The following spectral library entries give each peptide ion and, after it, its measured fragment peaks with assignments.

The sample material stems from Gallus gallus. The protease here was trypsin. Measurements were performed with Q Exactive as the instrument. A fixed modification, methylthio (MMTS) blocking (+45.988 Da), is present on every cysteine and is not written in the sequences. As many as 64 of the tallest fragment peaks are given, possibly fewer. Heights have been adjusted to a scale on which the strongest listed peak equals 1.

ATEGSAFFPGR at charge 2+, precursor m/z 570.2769
<peak mz="102.055" i="0.45"/> imm E
<peak mz="110.070" i="0.43"/>
<peak mz="120.081" i="0.45"/> imm F
<peak mz="126.057" i="0.20"/>
<peak mz="127.090" i="0.12"/>
<peak mz="129.097" i="0.84"/>
<peak mz="136.076" i="0.54"/>
<peak mz="143.095" i="0.15"/>
<peak mz="145.097" i="0.44"/> a2+
<peak mz="147.108" i="0.24"/>
<peak mz="155.085" i="0.55"/>
<peak mz="159.093" i="0.22"/>
<peak mz="169.102" i="0.19"/>
<peak mz="171.101" i="0.24"/>
<peak mz="173.101" i="0.47"/>
<peak mz="175.117" i="0.66"/> y1+
<peak mz="183.126" i="0.19"/>
<peak mz="185.128" i="0.16"/>
<peak mz="187.108" i="0.35"/>
<peak mz="195.100" i="0.13"/>
<peak mz="198.089" i="0.23"/> internal-GSA-H2O
<peak mz="201.116" i="0.15"/>
<peak mz="203.106" i="0.19"/>
<peak mz="213.107" i="0.15"/>
<peak mz="216.098" i="0.27"/> internal-GSA
<peak mz="231.112" i="0.26"/>
<peak mz="242.127" i="0.20"/>
<peak mz="248.140" i="0.14"/>
<peak mz="256.113" i="0.16"/>
<peak mz="276.156" i="0.17"/>
<peak mz="284.123" i="0.15"/> b3-H2O+
<peak mz="312.166" i="0.28"/> y5++
<peak mz="327.151" i="0.20"/>
<peak mz="329.193" i="0.65"/> y3+
<peak mz="369.221" i="0.19"/>
<peak mz="373.247" i="0.15"/>
<peak mz="405.742" i="0.30"/>
<peak mz="436.255" i="0.19"/>
<peak mz="459.233" i="0.12"/> y4-NH3+
<peak mz="476.261" i="0.42"/> y4+
<peak mz="484.769" i="0.16"/>
<peak mz="535.323" i="0.16"/>
<peak mz="544.316" i="0.13"/>
<peak mz="559.807" i="0.17"/>
<peak mz="562.313" i="0.16"/>
<peak mz="589.332" i="0.13"/>
<peak mz="604.269" i="0.21"/>
<peak mz="623.331" i="0.59"/> y5+
<peak mz="659.355" i="0.20"/>
<peak mz="661.375" i="0.15"/>
<peak mz="694.366" i="0.45"/> y6+
<peak mz="717.351" i="0.19"/>
<peak mz="746.415" i="0.13"/>
<peak mz="762.420" i="0.36"/>
<peak mz="772.424" i="0.17"/>
<peak mz="781.401" i="0.36"/> y7+
<peak mz="810.475" i="0.64"/>
<peak mz="827.390" i="0.13"/>
<peak mz="838.421" i="1.00"/> y8+
<peak mz="861.486" i="0.27"/>
<peak mz="871.466" i="0.15"/>
<peak mz="926.464" i="0.15"/>
<peak mz="949.453" i="0.16"/> y9-H2O+
<peak mz="967.467" i="0.56"/> y9+
Confidence in the match: high, 99%

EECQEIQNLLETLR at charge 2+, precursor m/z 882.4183
<peak mz="101.071" i="0.16"/> imm Q
<peak mz="110.072" i="0.16"/>
<peak mz="120.081" i="1.00"/>
<peak mz="122.010" i="0.21"/>
<peak mz="129.095" i="0.26"/>
<peak mz="136.076" i="0.28"/>
<peak mz="141.093" i="0.10"/>
<peak mz="147.113" i="0.19"/>
<peak mz="159.090" i="0.18"/>
<peak mz="167.044" i="0.15"/>
<peak mz="169.107" i="0.20"/>
<peak mz="175.119" i="0.30"/> y1+
<peak mz="183.135" i="0.23"/>
<peak mz="185.137" i="0.12"/>
<peak mz="187.119" i="0.15"/>
<peak mz="197.128" i="0.12"/>
<peak mz="201.123" i="0.50"/>
<peak mz="213.121" i="0.14"/>
<peak mz="215.135" i="0.23"/>
<peak mz="217.102" i="0.09"/>
<peak mz="226.120" i="0.11"/>
<peak mz="229.118" i="0.36"/>
<peak mz="231.099" i="0.10"/> a2+
<peak mz="241.089" i="0.19"/>
<peak mz="243.135" i="0.19"/>
<peak mz="249.124" i="0.09"/>
<peak mz="259.093" i="0.24"/> b2+
<peak mz="261.100" i="0.11"/>
<peak mz="278.069" i="0.29"/>
<peak mz="310.196" i="0.23"/>
<peak mz="334.131" i="0.28"/>
<peak mz="336.206" i="0.12"/>
<peak mz="372.178" i="0.11"/>
<peak mz="376.189" i="0.14"/>
<peak mz="390.103" i="0.24"/>
<peak mz="407.106" i="0.29"/> internal-ECQ
<peak mz="510.294" i="0.19"/>
<peak mz="518.246" i="0.38"/>
<peak mz="562.252" i="0.09"/>
<peak mz="564.313" i="0.11"/>
<peak mz="631.375" i="0.31"/> y5+
<peak mz="647.183" i="0.19"/> b5-H2O+
<peak mz="665.191" i="0.10"/> b5+
<peak mz="678.338" i="0.16"/>
<peak mz="744.465" i="0.17"/> y6+
<peak mz="791.467" i="0.41"/>
<peak mz="850.415" i="0.14"/>
<peak mz="858.505" i="0.42"/> y7+
<peak mz="899.988" i="0.30"/>
<peak mz="938.539" i="0.18"/>
<peak mz="949.479" i="0.10"/>
<peak mz="969.538" i="0.17"/> y8-NH3+
<peak mz="974.530" i="0.21"/>
<peak mz="986.563" i="0.88"/> y8+
<peak mz="1020.503" i="0.11"/>
<peak mz="1087.612" i="0.12"/>
<peak mz="1099.645" i="0.69"/> y9+
<peak mz="1101.590" i="0.25"/>
<peak mz="1139.659" i="0.20"/>
<peak mz="1146.591" i="0.15"/>
<peak mz="1228.690" i="0.43"/> y10+
<peak mz="1235.535" i="0.14"/>
<peak mz="1257.673" i="0.17"/>
<peak mz="1348.609" i="0.11"/>
Confidence in the match: high, 99%